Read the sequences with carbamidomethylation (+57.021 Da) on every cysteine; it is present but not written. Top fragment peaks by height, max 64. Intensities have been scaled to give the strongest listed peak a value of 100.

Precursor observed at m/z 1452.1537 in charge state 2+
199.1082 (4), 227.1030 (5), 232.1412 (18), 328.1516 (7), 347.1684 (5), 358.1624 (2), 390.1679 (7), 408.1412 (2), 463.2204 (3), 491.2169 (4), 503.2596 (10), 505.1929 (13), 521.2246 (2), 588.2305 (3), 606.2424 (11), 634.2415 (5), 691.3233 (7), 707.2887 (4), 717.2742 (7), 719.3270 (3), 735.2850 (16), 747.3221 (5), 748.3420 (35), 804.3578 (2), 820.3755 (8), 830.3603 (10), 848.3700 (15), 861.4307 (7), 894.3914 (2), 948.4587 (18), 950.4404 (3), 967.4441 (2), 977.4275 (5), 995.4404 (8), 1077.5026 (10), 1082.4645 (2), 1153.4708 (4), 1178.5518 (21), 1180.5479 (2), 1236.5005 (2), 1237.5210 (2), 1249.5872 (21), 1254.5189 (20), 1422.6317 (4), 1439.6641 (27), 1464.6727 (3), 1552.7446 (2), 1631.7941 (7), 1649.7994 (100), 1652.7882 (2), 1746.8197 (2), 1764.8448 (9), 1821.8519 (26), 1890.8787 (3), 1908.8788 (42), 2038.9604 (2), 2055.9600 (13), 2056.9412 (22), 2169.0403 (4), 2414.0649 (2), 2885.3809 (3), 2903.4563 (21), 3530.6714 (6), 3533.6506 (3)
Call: TPEYDELFSGDPIW(+3.99)ATESIGGMGVDGR
P(correct): 0.90
PTMs: oxidation to kynurenine on W14
Elemental formula: C126H187N31O46S
Theoretical neutral mass: 2902.2967 Da
Bonds covered: 21 of 26
Stretches of unproven order: T1-P2, G10-D11, G21-M22, G23-V24, G26-R27
Peaks accounted for:
b2: 199.1082
internal-PE: 227.1030
y2: 232.1412
b3: 328.1516
y3: 347.1684
internal-DEL: 358.1624
internal-PEY: 390.1679
internal-EYD: 408.1412
a4: 463.2204
b4: 491.2169
y5: 503.2596
internal-PEYD: 505.1929
internal-YDEL: 521.2246
b5-18: 588.2305
b5: 606.2424
internal-PEYDE: 634.2415
y7: 691.3233
a6: 707.2887
b6-18: 717.2742
b6: 735.2850
internal-PEYDEL: 747.3221
y8: 748.3420
a7: 820.3755
b7-18: 830.3603
b7: 848.3700
y9: 861.4307
y10: 948.4587
a8: 967.4441
b8-18: 977.4275
b8: 995.4404
y11: 1077.5026
b9: 1082.4645
y12: 1178.5518
b11-18: 1236.5005
y13: 1249.5872
b11: 1254.5189
y14-17: 1422.6317
y14: 1439.6641
y15: 1552.7446
y16-18: 1631.7941
y16: 1649.7994
y17-18: 1746.8197
y18: 1821.8519
y19-18: 1890.8787
y19: 1908.8788
y20: 2055.9600
y21: 2169.0403

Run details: Material from Enterobacter cloacae was analysed. Cells treated overnight with probe plus NV716 were bead-lysed, clicked to desthiobiotin-PEG3-azide and enriched on streptavidin. Proteins ran briefly into a NuPAGE gel and were trypsin digested. LC-MS/MS ran on a Q Exactive Plus with HCD, label-free quantification. Conditions of this sample: strain: ATCC 23355; material: cell lysate; extract: streptavidin enrichment of click-labelled proteins. Peptides were produced with trypsin as the protease. The mass spectrometer used for acquisition was Q Exactive Plus. Charge deconvolution was applied to those fragments whose charge was readable.